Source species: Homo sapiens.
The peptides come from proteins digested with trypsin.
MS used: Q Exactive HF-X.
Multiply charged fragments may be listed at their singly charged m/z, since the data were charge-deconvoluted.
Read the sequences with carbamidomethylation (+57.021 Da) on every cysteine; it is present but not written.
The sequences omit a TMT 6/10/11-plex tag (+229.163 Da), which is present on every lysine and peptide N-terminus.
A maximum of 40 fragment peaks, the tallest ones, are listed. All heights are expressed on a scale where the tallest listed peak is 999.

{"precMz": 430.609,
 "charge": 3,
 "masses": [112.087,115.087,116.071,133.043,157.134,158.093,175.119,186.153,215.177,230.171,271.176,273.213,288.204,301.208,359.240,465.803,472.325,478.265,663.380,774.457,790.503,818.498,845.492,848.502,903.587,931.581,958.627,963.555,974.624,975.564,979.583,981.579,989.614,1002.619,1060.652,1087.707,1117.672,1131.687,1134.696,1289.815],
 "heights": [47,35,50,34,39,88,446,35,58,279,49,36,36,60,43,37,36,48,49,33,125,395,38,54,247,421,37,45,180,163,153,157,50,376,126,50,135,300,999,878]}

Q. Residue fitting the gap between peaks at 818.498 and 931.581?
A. The spacing of 113.083 matches leucine or isoleucine (L/I), whose residue mass is 113.084.

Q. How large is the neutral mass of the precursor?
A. Taking the proton mass 1.00728 off the m/z and then multiplying by 3 gives 1288.805 Da.

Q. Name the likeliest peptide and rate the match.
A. ACKLAIR
Confidence: firm, 98%

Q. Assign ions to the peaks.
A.
m/z 112.087: imm R-NH3
m/z 133.043: imm C(cam)
m/z 158.093: y1-NH3
m/z 175.119: y1
m/z 230.171: intact tag
m/z 271.176: y2-NH3
m/z 273.213: a1
m/z 288.204: y2
m/z 301.208: b1
m/z 359.240: y3
m/z 472.325: y4
m/z 790.503: a3
m/z 818.498: b3
m/z 903.587: a4
m/z 931.581: b4
m/z 974.624: a5
m/z 989.614: y6
m/z 1002.619: b5
m/z 1289.815: prec

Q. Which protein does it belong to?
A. Transitional endoplasmic reticulum ATPase (VCP, P55072), residues 694 to 700.

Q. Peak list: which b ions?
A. b1, b3, b4 and b5.

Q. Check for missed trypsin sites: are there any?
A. 1 skipped, after K3.